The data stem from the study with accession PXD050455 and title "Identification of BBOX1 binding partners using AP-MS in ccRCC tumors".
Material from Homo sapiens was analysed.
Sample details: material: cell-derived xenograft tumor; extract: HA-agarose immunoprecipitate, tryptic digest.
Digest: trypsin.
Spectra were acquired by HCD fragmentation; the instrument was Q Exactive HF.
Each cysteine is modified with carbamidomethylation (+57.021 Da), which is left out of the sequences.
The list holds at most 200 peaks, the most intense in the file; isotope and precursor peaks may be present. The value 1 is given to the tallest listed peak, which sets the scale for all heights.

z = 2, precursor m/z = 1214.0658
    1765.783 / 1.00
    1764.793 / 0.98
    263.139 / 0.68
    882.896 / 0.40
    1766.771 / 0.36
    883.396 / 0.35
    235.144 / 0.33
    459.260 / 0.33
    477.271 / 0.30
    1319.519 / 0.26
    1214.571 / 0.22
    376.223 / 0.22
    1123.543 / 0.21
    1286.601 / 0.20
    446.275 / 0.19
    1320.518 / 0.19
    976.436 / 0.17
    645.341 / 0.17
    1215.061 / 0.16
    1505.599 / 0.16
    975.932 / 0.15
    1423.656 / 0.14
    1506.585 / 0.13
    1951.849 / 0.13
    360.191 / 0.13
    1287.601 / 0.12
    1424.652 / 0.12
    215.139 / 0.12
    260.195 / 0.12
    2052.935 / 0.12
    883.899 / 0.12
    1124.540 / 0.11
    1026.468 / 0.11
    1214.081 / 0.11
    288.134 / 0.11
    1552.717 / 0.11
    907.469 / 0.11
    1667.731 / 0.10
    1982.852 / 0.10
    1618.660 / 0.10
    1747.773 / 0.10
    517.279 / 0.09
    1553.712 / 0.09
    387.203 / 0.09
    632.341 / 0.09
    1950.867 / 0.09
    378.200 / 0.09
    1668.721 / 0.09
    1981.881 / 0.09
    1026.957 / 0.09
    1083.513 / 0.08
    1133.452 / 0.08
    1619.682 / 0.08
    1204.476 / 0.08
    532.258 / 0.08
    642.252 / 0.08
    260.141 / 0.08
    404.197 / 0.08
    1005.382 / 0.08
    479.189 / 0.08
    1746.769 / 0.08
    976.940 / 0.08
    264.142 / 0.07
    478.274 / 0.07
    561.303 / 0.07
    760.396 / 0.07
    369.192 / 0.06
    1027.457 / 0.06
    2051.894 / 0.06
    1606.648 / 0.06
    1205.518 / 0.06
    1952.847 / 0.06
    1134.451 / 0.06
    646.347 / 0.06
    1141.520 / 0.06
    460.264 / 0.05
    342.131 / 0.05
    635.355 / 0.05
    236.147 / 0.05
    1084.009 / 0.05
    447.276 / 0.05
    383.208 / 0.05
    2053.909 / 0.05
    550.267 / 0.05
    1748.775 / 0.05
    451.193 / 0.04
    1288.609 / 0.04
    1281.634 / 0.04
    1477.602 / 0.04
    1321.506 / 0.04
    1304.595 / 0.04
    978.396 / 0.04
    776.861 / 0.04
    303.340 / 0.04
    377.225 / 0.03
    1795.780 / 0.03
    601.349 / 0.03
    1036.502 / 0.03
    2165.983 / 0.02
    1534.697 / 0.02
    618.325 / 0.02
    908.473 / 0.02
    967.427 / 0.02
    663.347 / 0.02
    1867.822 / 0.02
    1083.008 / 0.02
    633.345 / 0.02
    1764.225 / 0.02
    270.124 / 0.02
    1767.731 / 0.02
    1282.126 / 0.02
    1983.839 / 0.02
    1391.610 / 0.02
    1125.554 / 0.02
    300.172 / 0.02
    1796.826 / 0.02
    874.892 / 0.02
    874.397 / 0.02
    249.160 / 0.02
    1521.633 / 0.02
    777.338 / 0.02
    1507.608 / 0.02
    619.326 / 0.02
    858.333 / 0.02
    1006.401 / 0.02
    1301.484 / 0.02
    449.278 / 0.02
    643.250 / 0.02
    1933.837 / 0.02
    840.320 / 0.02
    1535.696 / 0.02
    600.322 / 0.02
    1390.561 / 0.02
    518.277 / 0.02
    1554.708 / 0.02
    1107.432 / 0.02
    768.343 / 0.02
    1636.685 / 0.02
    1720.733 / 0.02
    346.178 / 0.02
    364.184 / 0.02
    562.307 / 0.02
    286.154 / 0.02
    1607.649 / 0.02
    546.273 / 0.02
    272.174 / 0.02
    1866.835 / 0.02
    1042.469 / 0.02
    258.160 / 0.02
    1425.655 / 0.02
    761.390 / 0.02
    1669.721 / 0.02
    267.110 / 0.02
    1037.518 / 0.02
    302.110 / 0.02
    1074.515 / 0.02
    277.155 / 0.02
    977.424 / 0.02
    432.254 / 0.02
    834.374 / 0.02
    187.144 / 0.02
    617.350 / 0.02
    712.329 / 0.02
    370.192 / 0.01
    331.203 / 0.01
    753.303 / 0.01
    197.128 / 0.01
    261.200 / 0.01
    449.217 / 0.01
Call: VYITWPDEHYSEFQADWLK (prob. 99%)
Calculated monoisotopic mass: 2426.1219 Da
Precursor mass error: -2.0 ppm
Protein match: Gamma-butyrobetaine dioxygenase (BBOX1, O75936)
Organism: Homo sapiens
Marked peaks: y2 at 260.195 | y3 at 446.275 | y4 at 561.303 | y5 at 632.341 | y7 at 907.469 | y8 at 1036.502 | y9 at 1123.543 | y10 at 1286.601 | y11 at 1423.656 | y11^2+ at 712.329 | y12 at 1552.717 | y12^2+ at 776.861 | y14 at 1764.793 | y14^2+ at 882.896 | y15 at 1950.867 | y15^2+ at 975.932 | y16 at 2051.894 | y16^2+ at 1026.468 | y17^2+ at 1083.008 | b2 at 263.139 | b3 at 376.223 | b4 at 477.271 | b5 at 663.347 | b6 at 760.396 | b9 at 1141.520 | b10 at 1304.595 | b11 at 1391.610 | b13 at 1667.731 | b13^2+ at 834.374 | b14 at 1795.780 | b15 at 1866.835 | b16 at 1981.881 | y12-H2O at 1534.697 | y12-NH3^2+ at 768.343 | y14-H2O at 1746.769 | y14-NH3 at 1747.773 | y14-NH3^2+ at 874.397 | y15-NH3 at 1933.837 | y15-NH3^2+ at 967.427 | b4-H2O at 459.260 | b5-H2O at 645.341 | a2 at 235.144 | a4 at 449.278 | a5 at 635.355 | internal IT-CO at 187.144 | internal IT-H2O at 197.128 | internal IT at 215.139 | internal YI-CO at 249.160 | internal TW-CO at 260.141 | internal EH at 267.110 | internal TW-H2O at 270.124 | internal WL-CO at 272.174 | internal YI at 277.155 | internal TW at 288.134 | internal WL at 300.172 | internal PDE at 342.131 | internal YIT-H2O at 360.191 | internal YIT at 378.200 | internal PDEH at 479.189 | internal PDEHY at 642.252 | a2 M+1 at 236.147 | y2 M+1 at 261.200 | b2 M+1 at 264.142 | b3 M+1 at 377.225 | y3 M+1 at 447.276 | b4-H2O M+1 at 460.264 | b4 M+1 at 478.274 | y4 M+1 at 562.307 | y5 M+1 at 633.345 | internal PDEHY M+1 at 643.250 | b5-H2O M+1 at 646.347 | y14-NH3^2+ M+1 at 874.892 | y14^2+ M+1 at 883.396 | y14^2+ M+2 at 883.899 | y7 M+1 at 908.473 | y15^2+ M+1 at 976.436 | y15^2+ M+2 at 976.940 | y9 M+1 at 1124.540 | y10 M+1 at 1287.601 | y10 M+2 at 1288.609 | y11 M+1 at 1424.652 | y11 M+2 at 1425.655 | y12-H2O M+1 at 1535.696 | y12 M+1 at 1553.712 | y12 M+2 at 1554.708 | b13 M+1 at 1668.721 | b13 M+2 at 1669.721 | y14-NH3 M+1 at 1748.775 | y14 M+1 at 1765.783